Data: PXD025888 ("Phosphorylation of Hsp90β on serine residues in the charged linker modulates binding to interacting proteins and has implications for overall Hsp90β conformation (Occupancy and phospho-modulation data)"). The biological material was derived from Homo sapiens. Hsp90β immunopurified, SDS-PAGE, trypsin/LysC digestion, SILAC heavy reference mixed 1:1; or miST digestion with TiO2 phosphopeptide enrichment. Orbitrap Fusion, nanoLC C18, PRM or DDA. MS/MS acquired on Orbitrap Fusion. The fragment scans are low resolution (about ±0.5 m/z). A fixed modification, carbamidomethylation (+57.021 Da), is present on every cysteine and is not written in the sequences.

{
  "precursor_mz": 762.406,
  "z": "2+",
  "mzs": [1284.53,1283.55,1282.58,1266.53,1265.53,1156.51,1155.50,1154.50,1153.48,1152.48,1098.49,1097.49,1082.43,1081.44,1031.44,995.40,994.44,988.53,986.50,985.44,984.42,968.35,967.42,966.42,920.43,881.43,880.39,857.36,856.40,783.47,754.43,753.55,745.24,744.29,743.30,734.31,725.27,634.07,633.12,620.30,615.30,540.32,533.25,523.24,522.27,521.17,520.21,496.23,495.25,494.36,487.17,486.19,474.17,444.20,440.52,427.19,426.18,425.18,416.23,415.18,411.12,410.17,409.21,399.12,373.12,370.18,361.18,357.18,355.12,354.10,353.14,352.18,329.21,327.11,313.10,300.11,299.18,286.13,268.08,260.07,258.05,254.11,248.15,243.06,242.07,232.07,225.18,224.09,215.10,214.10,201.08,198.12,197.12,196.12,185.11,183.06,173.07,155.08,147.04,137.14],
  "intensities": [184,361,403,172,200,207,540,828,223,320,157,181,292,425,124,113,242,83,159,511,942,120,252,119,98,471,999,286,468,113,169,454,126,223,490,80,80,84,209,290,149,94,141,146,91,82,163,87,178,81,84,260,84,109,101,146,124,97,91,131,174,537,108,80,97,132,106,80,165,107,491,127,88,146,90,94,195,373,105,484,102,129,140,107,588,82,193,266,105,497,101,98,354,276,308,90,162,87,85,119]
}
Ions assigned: 185.11 (y1), 214.10 (a2), 224.09 (b2-H2O), 242.07 (b2), 268.08 (y2-H2O), 286.13 (y2), 352.18 (b3-H2O), 353.14 (b3-NH3), 354.10 (b3-NH3 iso1), 370.18 (b3), 399.12 (a4), 409.21 (b4-H2O), 410.17 (b4-NH3), 411.12 (b4-NH3 iso1), 415.18 (y3), 427.19 (b4), 486.19 (y4), 487.17 (y4 iso1), 522.27 (b5-H2O), 523.24 (b5-NH3), 540.32 (b5), 615.30 (y5), 725.27 (y6-H2O), 743.30 (y6), 744.29 (y6 iso1), 753.55 (prec-H2O^2+), 856.40 (y7), 857.36 (y7 iso1), 966.42 (y8-H2O), 967.42 (y8-NH3), 968.35 (y8-NH3 iso1), 984.42 (y8), 985.44 (y8 iso1), 1097.49 (y9), 1098.49 (y9 iso1), 1154.50 (y10), 1155.50 (y10 iso1), 1282.58 (y11), 1283.55 (y11 iso1)
Proposed peptide: QLQGIQIQEAETR[Label:13C(6)15N(4)] (99%)
Modifications: a heavy SILAC label on R13
Calculated monoisotopic mass: 1522.7979 Da
Cleavages seen: 11 of 12
Protein match: Rab GTPase-binding effector protein 1 (RABEP1, Q15276)
Taxon: Homo sapiens